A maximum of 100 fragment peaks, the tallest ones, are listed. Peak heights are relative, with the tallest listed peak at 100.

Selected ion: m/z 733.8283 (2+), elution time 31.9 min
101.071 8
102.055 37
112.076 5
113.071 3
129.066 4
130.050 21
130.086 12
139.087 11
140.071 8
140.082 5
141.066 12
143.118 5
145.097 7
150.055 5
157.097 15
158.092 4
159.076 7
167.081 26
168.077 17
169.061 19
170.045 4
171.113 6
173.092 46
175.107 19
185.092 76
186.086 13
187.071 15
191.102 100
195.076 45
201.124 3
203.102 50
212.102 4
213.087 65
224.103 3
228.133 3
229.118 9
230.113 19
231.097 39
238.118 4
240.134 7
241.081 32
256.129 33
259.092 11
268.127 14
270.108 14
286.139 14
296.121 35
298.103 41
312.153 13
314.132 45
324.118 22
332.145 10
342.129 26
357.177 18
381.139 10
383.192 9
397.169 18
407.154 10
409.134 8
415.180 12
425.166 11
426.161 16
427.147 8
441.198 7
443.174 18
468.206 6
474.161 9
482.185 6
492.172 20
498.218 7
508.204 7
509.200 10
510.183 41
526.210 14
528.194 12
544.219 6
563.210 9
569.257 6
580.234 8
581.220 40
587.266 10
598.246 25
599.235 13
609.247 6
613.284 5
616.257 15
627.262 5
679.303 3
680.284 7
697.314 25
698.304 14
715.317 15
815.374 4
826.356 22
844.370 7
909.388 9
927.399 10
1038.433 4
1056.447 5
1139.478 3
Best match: QGEETAVETETTTA, strong
Elemental formula: C58H95N15O29; Monoisotopic mass: 1465.6420 Da; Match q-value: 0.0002; From protein: Small ribosomal subunit protein uS2 (rpsB, A0A0B6ARJ5); Taxon: Priestia megaterium
Interpreted peaks: {"101.071": "a1", "102.055": "E immonium", "158.092": "a2", "168.077": "b2-H2O", "169.061": "b2-NH3", "173.092": "y2-H2O", "186.086": "b2", "191.102": "y2", "298.103": "b3-NH3", "314.132": "int(TET-H2O)", "332.145": "int(TET)", "426.161": "b4-H2O", "427.147": "b4-NH3", "528.194": "b5-NH3", "598.246": "b6-H2O", "599.235": "b6-NH3", "616.257": "b6", "697.314": "b7-H2O", "698.304": "b7-NH3", "715.317": "b7", "826.356": "b8-H2O", "844.370": "b8", "927.399": "b9-H2O", "1056.447": "b10-H2O"}

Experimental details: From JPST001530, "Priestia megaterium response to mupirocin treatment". The origin of the sample is Priestia megaterium NBRC 15308 = ATCC 14581. The protease used was trypsin. Acquired on Q Exactive.